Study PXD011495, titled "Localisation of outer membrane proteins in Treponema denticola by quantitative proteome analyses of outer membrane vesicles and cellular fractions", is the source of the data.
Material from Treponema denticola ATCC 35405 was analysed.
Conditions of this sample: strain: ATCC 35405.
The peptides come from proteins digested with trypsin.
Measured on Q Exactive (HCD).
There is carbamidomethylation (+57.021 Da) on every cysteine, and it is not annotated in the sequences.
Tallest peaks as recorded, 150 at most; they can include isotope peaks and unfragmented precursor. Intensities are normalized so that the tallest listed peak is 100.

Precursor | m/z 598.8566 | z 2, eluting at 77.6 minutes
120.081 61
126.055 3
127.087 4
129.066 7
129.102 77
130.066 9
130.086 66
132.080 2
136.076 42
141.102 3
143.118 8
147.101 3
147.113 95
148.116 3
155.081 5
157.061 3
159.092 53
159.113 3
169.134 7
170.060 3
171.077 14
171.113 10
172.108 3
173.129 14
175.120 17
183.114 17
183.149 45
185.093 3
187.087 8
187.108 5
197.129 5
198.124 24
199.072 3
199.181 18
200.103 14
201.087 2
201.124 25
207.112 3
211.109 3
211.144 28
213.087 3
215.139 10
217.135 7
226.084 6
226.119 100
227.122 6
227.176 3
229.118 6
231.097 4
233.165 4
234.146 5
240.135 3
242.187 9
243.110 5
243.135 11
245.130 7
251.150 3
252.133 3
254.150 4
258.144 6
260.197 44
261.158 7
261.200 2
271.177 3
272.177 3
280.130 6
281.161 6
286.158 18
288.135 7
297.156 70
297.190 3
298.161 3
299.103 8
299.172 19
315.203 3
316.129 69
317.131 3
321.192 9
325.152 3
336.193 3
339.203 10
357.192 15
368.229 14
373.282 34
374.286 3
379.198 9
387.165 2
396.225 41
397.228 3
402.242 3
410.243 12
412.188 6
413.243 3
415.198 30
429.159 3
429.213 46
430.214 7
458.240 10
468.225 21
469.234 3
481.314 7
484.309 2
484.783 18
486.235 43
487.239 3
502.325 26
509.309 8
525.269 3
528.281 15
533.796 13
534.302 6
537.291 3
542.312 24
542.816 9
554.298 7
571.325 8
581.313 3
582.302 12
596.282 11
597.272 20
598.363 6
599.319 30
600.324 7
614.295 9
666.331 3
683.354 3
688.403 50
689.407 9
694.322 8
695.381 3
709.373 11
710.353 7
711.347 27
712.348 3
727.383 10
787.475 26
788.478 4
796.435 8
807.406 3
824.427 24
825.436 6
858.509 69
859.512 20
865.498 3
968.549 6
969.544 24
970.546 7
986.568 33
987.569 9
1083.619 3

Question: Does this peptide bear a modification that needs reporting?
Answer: No reportable modification.

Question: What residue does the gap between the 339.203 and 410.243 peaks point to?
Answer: The spacing comes out at 71.040. That corresponds to alanine (A), residue mass 71.037.

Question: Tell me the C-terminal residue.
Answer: Lysine, written K.

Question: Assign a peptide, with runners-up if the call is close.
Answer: LPQAVWELIK
ID confidence: 99%

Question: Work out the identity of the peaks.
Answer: 129.102 is y1-H2O; 130.086 is y1-NH3; 147.113 is y1; 148.116 is y1 M+1; 159.092 is Imm-W; 183.149 is a2; 211.144 is b2; 242.187 is y2-H2O; 260.197 is y2; 261.200 is y2 M+1; 297.156 is internal PQA; 298.161 is internal PQA M+1; 299.172 is internal QAV; 321.192 is b3-H2O; 336.193 is y5-NH3^2+; 339.203 is b3; 357.192 is internal AVW; 373.282 is y3; 374.286 is y3 M+1; 396.225 is internal PQAV; 397.228 is internal PQAV M+1; 410.243 is b4; 415.198 is internal VWE; 429.213 is internal WEL; 430.214 is internal WEL M+1; 481.314 is a5; 484.309 is y4-H2O; 484.783 is y8-H2O^2+; 486.235 is internal AVWE; 487.239 is internal AVWE M+1; 502.325 is y4; 509.309 is b5; 528.281 is internal VWEL; 533.796 is y9-NH3^2+; 534.302 is y9-NH3^2+ M+1; 542.312 is y9^2+; 542.816 is y9^2+ M+1; 582.302 is internal PQAVW; 688.403 is y5; 689.407 is y5 M+1; 711.347 is internal PQAVWE; 712.348 is internal PQAVWE M+1; 787.475 is y6; 788.478 is y6 M+1; 796.435 is a7; 807.406 is b7-NH3; 824.427 is b7; 825.436 is b7 M+1; 858.509 is y7; 859.512 is y7 M+1; 968.549 is y8-H2O; 969.544 is y8-NH3; 970.546 is y8-NH3 M+1; 986.568 is y8; 987.569 is y8 M+1; 1083.619 is y9

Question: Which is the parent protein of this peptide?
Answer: Protein translocase subunit SecY (secY, Q73PL2), residues 193 to 202.

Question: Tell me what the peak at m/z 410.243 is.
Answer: What appears at m/z 410.243 is b4, namely the first 4 residues (LPQA), charge 1+.